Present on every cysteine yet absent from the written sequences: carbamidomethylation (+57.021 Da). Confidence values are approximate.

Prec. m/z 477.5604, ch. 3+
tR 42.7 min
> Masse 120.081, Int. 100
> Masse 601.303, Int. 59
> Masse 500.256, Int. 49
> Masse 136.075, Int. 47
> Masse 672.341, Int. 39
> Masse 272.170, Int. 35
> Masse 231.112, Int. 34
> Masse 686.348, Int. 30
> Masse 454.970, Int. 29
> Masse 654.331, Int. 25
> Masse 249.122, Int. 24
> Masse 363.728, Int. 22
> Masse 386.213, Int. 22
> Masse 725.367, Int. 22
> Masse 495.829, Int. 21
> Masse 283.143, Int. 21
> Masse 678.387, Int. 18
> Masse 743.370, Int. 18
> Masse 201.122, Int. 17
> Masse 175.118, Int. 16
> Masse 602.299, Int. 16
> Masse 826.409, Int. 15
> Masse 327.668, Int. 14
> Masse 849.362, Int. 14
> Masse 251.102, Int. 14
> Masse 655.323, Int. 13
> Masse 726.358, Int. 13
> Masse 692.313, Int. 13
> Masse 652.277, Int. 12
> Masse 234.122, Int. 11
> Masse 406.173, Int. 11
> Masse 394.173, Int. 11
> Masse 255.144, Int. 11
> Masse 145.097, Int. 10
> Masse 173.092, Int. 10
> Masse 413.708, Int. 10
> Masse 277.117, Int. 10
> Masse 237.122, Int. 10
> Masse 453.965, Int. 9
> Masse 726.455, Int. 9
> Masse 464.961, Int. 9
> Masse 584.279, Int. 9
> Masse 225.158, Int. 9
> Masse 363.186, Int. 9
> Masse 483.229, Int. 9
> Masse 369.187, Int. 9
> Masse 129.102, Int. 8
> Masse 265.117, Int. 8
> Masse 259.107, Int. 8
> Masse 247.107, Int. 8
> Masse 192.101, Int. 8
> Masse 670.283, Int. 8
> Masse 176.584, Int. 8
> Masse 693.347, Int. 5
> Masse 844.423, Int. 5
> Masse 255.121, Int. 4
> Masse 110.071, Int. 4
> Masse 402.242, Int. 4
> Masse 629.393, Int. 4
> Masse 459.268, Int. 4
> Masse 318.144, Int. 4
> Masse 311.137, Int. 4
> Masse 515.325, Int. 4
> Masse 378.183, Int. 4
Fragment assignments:
175.118 → y(1) +R
272.170 → y(2) +P
386.213 → y(3) +N
500.256 → y(4) +N
601.303 → y(5) +T
672.341 → y(6) +A
743.370 → y(7) +A
844.423 → y(8) +T
277.117 → b(2) +EF
255.144 → y(2)-NH3
369.187 → y(3)-NH3
483.229 → y(4)-NH3
584.279 → y(5)-NH3
654.331 → y(6)-H2O
327.668 → y(6)-H2O(2+)
725.367 → y(7)-H2O
363.186 → y(7)-H2O(2+)
826.409 → y(8)-H2O
413.708 → y(8)-H2O(2+)
259.107 → b(2)-H2O
406.173 → b(3)-H2O
670.283 → b(5)-H2O
249.122 → a(2)
145.097 → int. TA-CO
173.092 → int. TA
237.122 → int. YT-CO
247.107 → int. YT-H2O
265.117 → int. YT
283.143 → int. FY-CO
311.137 → int. FY
120.081 → immonium F
136.075 → immonium Y
Proposed peptide: EFFYTAATNNPR
Reliability: very strong, 99%
Other contenders: n/a
Elemental formula: C65H91N17O20
Calculated monoisotopic mass: 1429.6626 Da
Backbone bonds with an ion: 9 of 11
Observed mass: 1429.659 Da

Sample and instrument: Source species: Homo sapiens. Protein digestion was performed with trypsin. For these spectra the fragmentation method was HCD.